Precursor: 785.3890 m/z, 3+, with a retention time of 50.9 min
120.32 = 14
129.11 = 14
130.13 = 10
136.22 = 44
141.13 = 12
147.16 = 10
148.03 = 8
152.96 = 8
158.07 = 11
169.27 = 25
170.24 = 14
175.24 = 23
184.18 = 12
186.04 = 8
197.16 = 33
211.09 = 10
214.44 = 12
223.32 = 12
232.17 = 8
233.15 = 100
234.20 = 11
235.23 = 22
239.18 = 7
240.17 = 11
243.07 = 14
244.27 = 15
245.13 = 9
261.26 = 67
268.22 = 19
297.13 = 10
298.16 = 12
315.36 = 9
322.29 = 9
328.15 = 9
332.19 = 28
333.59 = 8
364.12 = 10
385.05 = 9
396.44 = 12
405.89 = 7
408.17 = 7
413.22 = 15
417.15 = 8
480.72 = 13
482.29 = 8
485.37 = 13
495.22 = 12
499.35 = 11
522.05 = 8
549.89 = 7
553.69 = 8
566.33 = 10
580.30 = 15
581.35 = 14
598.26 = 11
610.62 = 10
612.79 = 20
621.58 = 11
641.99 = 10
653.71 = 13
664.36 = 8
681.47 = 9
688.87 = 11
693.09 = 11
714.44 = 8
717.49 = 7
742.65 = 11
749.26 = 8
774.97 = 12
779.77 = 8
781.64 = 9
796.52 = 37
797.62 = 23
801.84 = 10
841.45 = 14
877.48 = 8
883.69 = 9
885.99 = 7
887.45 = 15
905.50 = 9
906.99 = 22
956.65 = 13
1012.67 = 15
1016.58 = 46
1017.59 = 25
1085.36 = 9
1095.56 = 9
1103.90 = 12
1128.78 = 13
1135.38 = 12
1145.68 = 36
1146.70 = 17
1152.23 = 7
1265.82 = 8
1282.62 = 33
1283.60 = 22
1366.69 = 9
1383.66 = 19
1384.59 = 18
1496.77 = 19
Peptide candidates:
1. M[Oxidation]LAYSYILTHEGYPTIFYR, 0.99
Chemical formula: C112H160N24O30S
Theoretical neutral mass: 2353.1453 Da
Precursor error: -0.1 ppm
Explained intensity: 45%
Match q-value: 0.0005
Observed mass: 2353.145 Da
Fragment ions: 233.15 is a2; 261.26 is b2; 1016.58 is y8; 136.22 is Y immonium; 796.52 is y6; 1145.68 is y9; 1282.62 is y10; 332.19 is b3; 1017.59 is y8 isotope; 797.62 is y6 isotope; 175.24 is y1; 1283.60 is y10 isotope; 1383.66 is y11; 1496.77 is y12; 1384.59 is y11 isotope; 1146.70 is y9 isotope; 580.30 is y4-H2O; 887.45 is y14^2; 120.32 is F immonium; 243.07 is b2-H2O or y3^2; 485.37 is y3; 495.22 is b4; 598.26 is y4; 641.99 is y10^2; 681.47 is y5-H2O; 749.26 is y12^2; 717.49 is a6

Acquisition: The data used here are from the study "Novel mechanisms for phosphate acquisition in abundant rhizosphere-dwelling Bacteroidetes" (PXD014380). The sample was sourced from Flavobacterium sp. 316. Cultures in Minimal A medium (glucose) with 1.4 mM or 50 µM KH2PO4, harvested mid-exponential (~18 h); tryptic peptides, nanoLC reversed phase C18 (PepMap), Orbitrap Fusion, HCD with ion trap MS2, label-free quantification (MaxQuant). Sample conditions: strain: DSM2064 (UW101); treatment: phosphate replete; dose: 1.4 mM KH2PO4; medium: Minimal A medium with glucose. Proteolytic enzyme: trypsin. Measurements were performed with Orbitrap Fusion ETD as the instrument. Fragment m/z values are accurate only to about 0.5.